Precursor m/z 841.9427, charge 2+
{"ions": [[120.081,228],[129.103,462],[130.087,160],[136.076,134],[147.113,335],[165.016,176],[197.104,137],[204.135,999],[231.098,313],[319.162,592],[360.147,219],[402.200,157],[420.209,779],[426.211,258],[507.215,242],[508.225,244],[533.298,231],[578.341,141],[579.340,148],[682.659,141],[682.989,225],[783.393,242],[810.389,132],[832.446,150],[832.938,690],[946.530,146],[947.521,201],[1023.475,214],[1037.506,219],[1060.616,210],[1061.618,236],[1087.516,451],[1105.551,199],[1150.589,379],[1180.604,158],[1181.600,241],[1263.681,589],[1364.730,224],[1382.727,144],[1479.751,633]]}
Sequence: GRPDLYSFTLITN[Deamidated]GK
How sure: 0.99
Alternative assignments: n/a
PTMs: deamidation on N13; Formula: C76H119N19O24; Intensity explained: 61%; Observed mass: 1681.871 Da
Annotated peaks: y1 147.113 | y2 204.135 | y3 319.162 | y4 420.209 | y5 533.298 | b4 426.211 | b9 1037.506 | b10 1150.589 | b11 1263.681 | b12 1364.730 | b13 1479.751 | y1-H2O 129.103 | y1-NH3 130.087 | y4-H2O 402.200 | b2-NH3 197.104 | p-H2O^2 832.938 | imm. F 120.081 | imm. Y 136.076

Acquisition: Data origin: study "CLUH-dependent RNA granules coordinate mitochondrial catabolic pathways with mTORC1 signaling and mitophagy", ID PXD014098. The sample was taken from Mus musculus. Proteins extracted in 4% SDS, acetone precipitated, reduced/alkylated, LysC/trypsin digested, SDB-RPS StageTip desalted; Easy nLC 1000 with 50 cm C18 column, 240 min gradient, Q Exactive Plus DDA top10 HCD; MaxQuant LFQ. Experimental condition: material: primary hepatocytes; genotype: liver-specific Cluh knockout. Enzyme: trypsin. Dissociation method: HCD.